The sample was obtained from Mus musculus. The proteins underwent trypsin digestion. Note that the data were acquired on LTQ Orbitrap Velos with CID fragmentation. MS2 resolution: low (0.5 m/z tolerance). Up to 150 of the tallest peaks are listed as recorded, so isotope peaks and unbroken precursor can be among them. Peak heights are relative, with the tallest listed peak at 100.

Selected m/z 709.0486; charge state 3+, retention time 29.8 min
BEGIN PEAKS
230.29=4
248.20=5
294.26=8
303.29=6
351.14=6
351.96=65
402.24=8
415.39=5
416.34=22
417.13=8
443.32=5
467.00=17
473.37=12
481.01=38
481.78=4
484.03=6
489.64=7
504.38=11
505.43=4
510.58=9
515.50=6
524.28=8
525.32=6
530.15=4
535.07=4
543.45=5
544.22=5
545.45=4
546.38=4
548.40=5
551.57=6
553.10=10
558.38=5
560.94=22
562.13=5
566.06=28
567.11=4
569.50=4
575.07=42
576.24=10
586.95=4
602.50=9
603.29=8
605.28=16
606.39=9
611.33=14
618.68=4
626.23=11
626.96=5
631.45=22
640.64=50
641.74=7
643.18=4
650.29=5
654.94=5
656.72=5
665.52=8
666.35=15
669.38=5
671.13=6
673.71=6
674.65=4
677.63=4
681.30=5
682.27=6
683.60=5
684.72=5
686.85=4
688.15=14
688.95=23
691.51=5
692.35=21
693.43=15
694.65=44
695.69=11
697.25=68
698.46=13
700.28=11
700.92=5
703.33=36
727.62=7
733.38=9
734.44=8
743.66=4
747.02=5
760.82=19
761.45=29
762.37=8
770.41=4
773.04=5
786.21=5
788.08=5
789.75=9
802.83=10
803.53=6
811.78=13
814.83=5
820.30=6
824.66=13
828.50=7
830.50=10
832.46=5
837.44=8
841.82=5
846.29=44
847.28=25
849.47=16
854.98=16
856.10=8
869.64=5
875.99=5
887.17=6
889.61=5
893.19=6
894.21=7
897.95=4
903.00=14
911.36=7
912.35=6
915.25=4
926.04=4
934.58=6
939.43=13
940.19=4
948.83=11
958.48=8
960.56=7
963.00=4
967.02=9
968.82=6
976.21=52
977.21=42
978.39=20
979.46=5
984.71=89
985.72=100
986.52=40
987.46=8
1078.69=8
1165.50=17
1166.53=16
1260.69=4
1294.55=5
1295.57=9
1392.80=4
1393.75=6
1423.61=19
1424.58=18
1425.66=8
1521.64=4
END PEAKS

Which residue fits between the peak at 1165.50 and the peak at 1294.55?
The separation is 129.05, consistent with glutamate (E) at residue mass 129.04.

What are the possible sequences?
[TMT6plex]-K[TMT6plex]DEESTMLQTSLER
Estimated confidence: very strong, 99%

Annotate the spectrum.
504.38 -> y4, 605.28 -> y5, 733.38 -> y6, 846.29 -> y7, 1165.50 -> y10, 1294.55 -> y11, 1423.61 -> y12, 351.96 -> b2 2+, 416.34 -> b3 2+, 481.01 -> b4 2+, 524.28 -> b5 2+, 575.07 -> b6 2+, 640.64 -> b7 2+, 697.25 -> b8 2+, 811.78 -> b10 2+, 854.98 -> b11 2+, 911.36 -> b12 2+, 976.21 -> b13 2+, 967.02 -> b13-H2O 2+, 760.82 -> b9 2+ or y13-H2O 2+, 505.43 -> y4 isotope, 847.28 -> y7 isotope, 1424.58 -> y12 isotope